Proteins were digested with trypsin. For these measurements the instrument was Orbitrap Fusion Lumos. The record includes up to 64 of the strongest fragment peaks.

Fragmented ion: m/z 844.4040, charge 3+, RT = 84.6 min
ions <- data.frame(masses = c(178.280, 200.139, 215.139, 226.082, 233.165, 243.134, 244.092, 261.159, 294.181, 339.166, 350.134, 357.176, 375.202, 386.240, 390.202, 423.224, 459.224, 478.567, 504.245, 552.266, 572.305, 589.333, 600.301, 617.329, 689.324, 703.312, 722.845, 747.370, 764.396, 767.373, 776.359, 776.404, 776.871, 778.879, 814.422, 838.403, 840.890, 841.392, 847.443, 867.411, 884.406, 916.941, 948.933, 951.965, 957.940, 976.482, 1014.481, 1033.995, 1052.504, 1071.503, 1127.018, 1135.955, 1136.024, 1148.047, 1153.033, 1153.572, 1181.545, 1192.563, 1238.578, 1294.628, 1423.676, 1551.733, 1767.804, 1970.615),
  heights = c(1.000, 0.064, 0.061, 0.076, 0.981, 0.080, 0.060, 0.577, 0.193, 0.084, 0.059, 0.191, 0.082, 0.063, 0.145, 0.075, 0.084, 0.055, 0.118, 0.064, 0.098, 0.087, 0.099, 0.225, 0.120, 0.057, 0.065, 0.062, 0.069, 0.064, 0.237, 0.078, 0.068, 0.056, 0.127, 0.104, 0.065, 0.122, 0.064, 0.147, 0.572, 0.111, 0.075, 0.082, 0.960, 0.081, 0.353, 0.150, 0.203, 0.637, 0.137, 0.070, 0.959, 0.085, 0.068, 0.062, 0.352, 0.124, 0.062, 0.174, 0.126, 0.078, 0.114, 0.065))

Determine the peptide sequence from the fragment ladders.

For precursor m/z 844.4040 and charge 3+: neutral mass 2530.190 Da.

y ladder, starting at 19.018 for water plus a proton, read from the C-terminus:
y2 294.181: +275.163 = a gap (could be F + K, in either order)
y3 423.224: +129.043 = E
y4 552.266: +129.042 = E
y5 689.324: +137.058 = H
y6 776.359: +87.035 = S
y8 1052.504: +276.145 = a gap (could be L/I + Y, in either order)
y9 1181.545: +129.041 = E
y10 1294.628: +113.083 = L/I
y11 1423.676: +129.048 = E
y12 1551.733: +128.057 = Q
y14 1767.804: +216.071 = a gap (could be D + T, or E + S, in either order)
Remaining mass between the last y ion and MH+: 763.39 = an open gap

The b ions, taken from the N-terminus, build up from a proton (1.007):
b2 261.159: +260.152 = a gap (could be F + L/I, in either order)
b3 390.202: +129.043 = E
b4 504.245: +114.043 = N
b5 617.329: +113.084 = L/I
b6 764.396: +147.067 = F

Result: <260.152>ENLF<216.071>QELE<276.145>SHEE<275.163>, incomplete where a mass is shown. L is written for L/I.

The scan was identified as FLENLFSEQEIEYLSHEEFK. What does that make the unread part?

260.152 = FL (calculated 260.152)
216.071 = SE (calculated 216.075)
276.145 = YL (calculated 276.147)
275.163 = FK (calculated 275.163)
The whole peptide comes to 2530.190 Da, against 2530.190 measured.

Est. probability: 99%
Annotated peaks: 294.181: y2 | 423.224: y3 | 552.266: y4 | 689.324: y5 | 776.359: y6 | 1052.504: y8 | 1181.545: y9 | 1294.628: y10 | 1423.676: y11 | 1551.733: y12 | 840.890: y13^2+ | 1767.804: y14 | 884.406: y14^2+ | 957.940: y15^2+ | 1014.481: y16^2+ | 1071.503: y17^2+ | 1136.024: y18^2+ | 1192.563: y19^2+ | 261.159: b2 | 390.202: b3 | 504.245: b4 | 617.329: b5 | 764.396: b6 | 948.933: y15-H2O^2+ | 1127.018: y18-H2O^2+ | 600.301: b5-NH3 | 747.370: b6-NH3 | 233.165: a2 | 589.333: a5 | 838.403: prec-H2O^3+ | 215.139: int. LE-CO | 226.082: int. EN-H2O | 243.134: int. LE | 244.092: int. EN | 339.166: int. LEN-H2O | 357.176: int. LEN | 375.202: int. NLF | 841.392: y13^2+ isotope